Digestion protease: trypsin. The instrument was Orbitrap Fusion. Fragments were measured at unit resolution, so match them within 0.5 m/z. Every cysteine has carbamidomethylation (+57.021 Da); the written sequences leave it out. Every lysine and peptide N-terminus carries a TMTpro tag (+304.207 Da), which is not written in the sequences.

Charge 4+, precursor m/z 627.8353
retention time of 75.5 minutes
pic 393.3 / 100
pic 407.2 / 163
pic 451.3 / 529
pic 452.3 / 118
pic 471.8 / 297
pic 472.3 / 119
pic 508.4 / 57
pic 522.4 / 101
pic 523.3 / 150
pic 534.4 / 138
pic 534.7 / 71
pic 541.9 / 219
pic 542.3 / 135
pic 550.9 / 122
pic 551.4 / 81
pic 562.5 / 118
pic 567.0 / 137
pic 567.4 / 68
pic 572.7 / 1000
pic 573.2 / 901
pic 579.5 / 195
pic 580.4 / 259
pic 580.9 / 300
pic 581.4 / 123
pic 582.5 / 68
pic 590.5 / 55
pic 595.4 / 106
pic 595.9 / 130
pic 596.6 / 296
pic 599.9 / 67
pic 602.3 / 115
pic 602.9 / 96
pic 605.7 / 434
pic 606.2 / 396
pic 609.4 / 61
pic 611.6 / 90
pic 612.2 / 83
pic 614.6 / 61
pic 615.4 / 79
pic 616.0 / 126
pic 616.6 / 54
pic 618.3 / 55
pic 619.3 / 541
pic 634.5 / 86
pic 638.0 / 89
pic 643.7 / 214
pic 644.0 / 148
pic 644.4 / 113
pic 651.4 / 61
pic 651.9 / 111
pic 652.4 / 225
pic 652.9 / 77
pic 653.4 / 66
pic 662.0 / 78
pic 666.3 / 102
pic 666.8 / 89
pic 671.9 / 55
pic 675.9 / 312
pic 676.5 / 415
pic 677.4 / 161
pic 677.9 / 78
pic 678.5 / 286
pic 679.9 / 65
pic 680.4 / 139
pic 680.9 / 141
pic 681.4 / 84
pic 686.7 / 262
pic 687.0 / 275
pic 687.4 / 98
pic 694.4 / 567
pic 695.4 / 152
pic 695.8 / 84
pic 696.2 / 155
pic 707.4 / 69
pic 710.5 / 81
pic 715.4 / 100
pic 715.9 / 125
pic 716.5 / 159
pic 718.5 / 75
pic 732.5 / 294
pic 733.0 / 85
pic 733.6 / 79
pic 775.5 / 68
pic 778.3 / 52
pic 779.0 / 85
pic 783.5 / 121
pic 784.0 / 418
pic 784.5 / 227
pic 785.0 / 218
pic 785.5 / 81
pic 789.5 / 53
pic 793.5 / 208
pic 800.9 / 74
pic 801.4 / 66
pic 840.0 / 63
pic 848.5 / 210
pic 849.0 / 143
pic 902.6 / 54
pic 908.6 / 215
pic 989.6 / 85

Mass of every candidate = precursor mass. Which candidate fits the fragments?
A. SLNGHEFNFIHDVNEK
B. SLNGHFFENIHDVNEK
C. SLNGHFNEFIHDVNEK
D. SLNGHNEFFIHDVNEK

The answer is A, SLNGHEFNFIHDVNEK.

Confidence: firm
Annotated peaks:
| m/z | ion |
|---|---|
| 451.3 | y1 +K |
| 580.4 | y2 +E |
| 694.4 | y3 +N |
| 793.5 | y4 +V |
| 908.6 | y5 +D |
| 710.5 | y9^2+ |
| 784.0 | y10^2+ +F |
| 848.5 | y11^2+ +E |
| 619.3 | b3 +SLN |
| 676.5 | b4 +G |
| 675.9 | b9^2+ |
| 732.5 | b10^2+ +I |
| 800.9 | b11^2+ +H |
| 572.7 | b12^3+ +D |
| 602.3 | b8^2+ or b3-17 |
| 452.3 | y1 13C |
| 677.4 | b4 13C |
| 695.4 | y3 13C |